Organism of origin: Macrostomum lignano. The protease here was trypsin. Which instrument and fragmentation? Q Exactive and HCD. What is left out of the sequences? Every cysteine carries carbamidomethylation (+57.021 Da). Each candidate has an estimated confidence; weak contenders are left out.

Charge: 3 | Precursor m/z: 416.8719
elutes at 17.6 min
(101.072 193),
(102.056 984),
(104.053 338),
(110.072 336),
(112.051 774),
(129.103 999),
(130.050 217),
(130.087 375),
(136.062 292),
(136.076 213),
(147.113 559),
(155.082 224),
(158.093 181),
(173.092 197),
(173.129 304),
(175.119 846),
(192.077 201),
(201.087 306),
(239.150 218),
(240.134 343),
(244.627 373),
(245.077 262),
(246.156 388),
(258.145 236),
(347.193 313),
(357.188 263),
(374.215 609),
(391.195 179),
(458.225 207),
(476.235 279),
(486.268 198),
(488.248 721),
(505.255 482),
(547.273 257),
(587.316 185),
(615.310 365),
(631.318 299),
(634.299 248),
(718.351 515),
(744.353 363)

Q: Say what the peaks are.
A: y1 +R at 175.119, y2 +A at 246.156, y3 +Q at 374.215, y4 +M at 505.255, y5 +E at 634.299, b4 at 486.268, b5 +E at 615.310, b6 +E at 744.353, y1-17 at 158.093, y3-17 at 357.188, b2-17 at 239.150, a5 at 587.316, imm(Q) at 101.072, imm(E) at 102.056, imm(M) at 104.053

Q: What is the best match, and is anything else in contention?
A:
#1 VRETEEMQAR | 99%

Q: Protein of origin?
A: UspA domain-containing protein (BOX15_Mlig030568g1, A0A267FK68), residues 70 to 79.

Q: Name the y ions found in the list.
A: y1, y2, y3, y4 and y5.

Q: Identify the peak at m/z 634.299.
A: m/z 634.299, ion y5, the last 5 residues (EMQAR), charge 1+.